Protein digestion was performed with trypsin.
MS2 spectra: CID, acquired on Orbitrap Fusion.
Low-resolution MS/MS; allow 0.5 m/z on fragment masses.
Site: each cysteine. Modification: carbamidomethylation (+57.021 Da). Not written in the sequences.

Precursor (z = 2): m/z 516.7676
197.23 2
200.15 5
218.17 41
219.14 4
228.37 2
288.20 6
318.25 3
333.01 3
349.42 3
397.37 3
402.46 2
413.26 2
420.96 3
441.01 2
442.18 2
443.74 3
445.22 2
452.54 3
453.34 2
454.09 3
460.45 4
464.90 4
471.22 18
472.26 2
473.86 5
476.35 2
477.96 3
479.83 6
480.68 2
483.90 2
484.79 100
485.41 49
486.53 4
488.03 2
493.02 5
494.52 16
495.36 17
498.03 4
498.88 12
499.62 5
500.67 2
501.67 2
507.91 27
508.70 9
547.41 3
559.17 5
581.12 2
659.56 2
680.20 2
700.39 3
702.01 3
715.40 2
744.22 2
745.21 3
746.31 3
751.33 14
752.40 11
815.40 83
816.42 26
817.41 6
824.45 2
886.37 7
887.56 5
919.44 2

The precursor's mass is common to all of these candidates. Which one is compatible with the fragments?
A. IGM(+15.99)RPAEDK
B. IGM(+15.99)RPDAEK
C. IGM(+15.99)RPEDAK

(C)
Matched b and y ions per candidate: 8 for A, 8 for B and 12 for C.

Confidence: 99%
Labelled peaks: y2-18 = 200.15 | y2 = 218.17 | b3 = 318.25 | y3 = 333.01 | p-18^2+ = 507.91 | y5 = 559.17 | b6 = 700.39 | y6 = 715.40 | b7 = 815.40 | b7 isotope = 816.42 | b8 = 886.37